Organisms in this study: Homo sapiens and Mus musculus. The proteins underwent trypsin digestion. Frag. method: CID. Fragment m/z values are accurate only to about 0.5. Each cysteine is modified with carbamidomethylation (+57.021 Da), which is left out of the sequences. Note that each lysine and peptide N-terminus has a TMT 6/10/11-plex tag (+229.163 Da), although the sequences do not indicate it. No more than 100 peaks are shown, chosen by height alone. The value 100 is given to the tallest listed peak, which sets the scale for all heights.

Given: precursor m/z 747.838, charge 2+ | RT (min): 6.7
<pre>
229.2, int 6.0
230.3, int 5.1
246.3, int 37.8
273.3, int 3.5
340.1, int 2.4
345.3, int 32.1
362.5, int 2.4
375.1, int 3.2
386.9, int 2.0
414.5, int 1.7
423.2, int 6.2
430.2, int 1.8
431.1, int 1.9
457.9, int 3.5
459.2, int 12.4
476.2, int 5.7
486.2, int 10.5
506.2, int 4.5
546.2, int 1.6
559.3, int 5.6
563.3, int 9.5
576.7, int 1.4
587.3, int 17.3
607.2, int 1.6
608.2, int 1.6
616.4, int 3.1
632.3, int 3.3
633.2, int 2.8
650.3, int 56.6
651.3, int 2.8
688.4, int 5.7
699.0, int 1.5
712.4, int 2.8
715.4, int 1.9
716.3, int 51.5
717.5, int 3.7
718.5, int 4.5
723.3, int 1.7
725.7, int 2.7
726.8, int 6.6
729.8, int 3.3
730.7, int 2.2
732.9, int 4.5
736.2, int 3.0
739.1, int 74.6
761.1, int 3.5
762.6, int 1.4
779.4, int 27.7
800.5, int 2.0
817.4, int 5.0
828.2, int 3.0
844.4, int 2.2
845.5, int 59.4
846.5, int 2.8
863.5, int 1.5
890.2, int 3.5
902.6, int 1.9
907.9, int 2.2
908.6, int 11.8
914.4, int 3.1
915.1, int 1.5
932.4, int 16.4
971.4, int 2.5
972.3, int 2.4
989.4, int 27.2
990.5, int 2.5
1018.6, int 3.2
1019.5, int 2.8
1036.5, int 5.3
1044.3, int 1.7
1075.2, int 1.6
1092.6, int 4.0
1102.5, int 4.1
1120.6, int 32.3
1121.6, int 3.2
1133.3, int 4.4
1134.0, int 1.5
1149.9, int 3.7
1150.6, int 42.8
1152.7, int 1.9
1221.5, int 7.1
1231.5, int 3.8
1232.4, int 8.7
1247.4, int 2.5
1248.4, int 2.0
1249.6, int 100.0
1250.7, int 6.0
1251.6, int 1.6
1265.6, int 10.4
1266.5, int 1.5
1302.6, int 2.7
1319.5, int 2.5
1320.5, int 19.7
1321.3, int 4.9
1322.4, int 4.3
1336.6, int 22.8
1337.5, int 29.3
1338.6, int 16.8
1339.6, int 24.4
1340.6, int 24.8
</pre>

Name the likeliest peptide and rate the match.
- DNQEESGMEAR	almost certain

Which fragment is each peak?
y2 +AR	246.3
y3 +E	375.1
y4 +M	506.2
y5 +G	563.3
y6 +S	650.3
y7 +E	779.4
y8 +E	908.6
y9 +Q	1036.5
y10 +N	1150.6
b1 +D	345.3
b2 +N	459.2
b3 +Q	587.3
b4 +E	716.3
b5 +E	845.5
b6 +S	932.4
b7 +G	989.4
b8 +M	1120.6
b9 +E	1249.6
b10 +A	1320.5
y2-NH3	229.2
y6-H2O	632.3
b6-H2O	914.4
b7-H2O	971.4
b8-H2O	1102.5
b9-H2O	1231.5
b9-NH3	1232.4
b10-H2O	1302.6
a3	559.3
a4	688.4
a5	817.4
prec-H2O^2	739.1
y6 iso1	651.3
b4 iso1	717.5
b5 iso1	846.5
b7 iso1	990.5
b8 iso1	1121.6
b9 iso1	1250.7
b10 iso1	1321.3

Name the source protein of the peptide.
CAAX prenyl protease 1 homolog (Zmpste24, Q80W54, Mus musculus), residues 293 to 303.